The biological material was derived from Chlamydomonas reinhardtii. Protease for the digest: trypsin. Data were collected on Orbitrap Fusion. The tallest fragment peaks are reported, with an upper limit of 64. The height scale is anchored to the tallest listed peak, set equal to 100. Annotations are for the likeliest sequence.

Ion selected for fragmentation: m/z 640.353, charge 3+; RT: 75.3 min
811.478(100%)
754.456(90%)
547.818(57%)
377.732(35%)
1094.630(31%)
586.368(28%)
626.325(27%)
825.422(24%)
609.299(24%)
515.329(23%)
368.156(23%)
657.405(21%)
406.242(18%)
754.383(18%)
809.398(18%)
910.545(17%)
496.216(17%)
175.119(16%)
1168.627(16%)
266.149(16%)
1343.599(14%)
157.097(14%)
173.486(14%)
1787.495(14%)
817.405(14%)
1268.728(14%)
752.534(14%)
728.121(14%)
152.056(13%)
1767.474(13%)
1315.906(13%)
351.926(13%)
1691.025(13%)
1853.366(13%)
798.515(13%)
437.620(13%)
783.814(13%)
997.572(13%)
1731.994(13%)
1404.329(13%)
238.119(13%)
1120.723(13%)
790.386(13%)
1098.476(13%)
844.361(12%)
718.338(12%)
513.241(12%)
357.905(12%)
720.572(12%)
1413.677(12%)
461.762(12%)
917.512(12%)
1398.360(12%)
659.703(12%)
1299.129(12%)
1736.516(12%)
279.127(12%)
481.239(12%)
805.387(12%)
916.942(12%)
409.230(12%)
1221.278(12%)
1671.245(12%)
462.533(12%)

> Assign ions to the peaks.
157.097 (int(VG)), 175.119 (y1), 368.156 (b3-NH3), 377.732 (y8++), 406.242 (y9++), 496.216 (b4-NH3), 513.241 (b4), 515.329 (y5), 547.818 (y12++), 586.368 (y6), 609.299 (b5-NH3), 626.325 (b5), 657.405 (y7), 754.383 (b6), 754.456 (y8), 811.478 (y9), 825.422 (b7), 910.545 (y10), 997.572 (y11), 1094.630 (y12)

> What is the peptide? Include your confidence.
1) QQQQLQAPSVGPAAAAVVR	99%